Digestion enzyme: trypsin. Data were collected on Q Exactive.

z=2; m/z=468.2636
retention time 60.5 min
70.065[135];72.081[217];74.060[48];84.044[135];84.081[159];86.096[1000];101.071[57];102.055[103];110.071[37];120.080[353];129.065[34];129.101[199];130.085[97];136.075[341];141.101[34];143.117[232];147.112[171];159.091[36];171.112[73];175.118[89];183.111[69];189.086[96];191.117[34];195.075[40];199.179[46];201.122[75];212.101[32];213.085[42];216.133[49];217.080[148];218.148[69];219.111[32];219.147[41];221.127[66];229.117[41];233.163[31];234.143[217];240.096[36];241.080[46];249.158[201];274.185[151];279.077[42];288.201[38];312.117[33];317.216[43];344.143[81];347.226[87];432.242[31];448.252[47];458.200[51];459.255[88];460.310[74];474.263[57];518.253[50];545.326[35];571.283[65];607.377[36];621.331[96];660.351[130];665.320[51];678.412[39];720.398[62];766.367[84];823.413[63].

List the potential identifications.
- QEAFLLSK | 99%

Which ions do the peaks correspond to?
Imm-E-18: 84.04
Imm-K-17: 84.08
Imm-L/I: 86.10
a1: 101.07
Imm-E: 102.06
Imm-F: 120.08
y1-18: 129.10
y1-17: 130.09
y1: 147.11
y2-18: 216.13
y2: 234.14
b2-18: 240.10
b2-17: 241.08
b3-17: 312.12
y3: 347.23
b4-18: 458.20
precursor-18^2: 459.26
y4: 460.31
b5-18: 571.28
y5: 607.38
y6: 678.41
Likely also present: LYDIDVAK (2+, m/z 468.76): y2 218.15, y3 317.22, y4 432.24, y5 545.33, y6 660.35, y7 823.41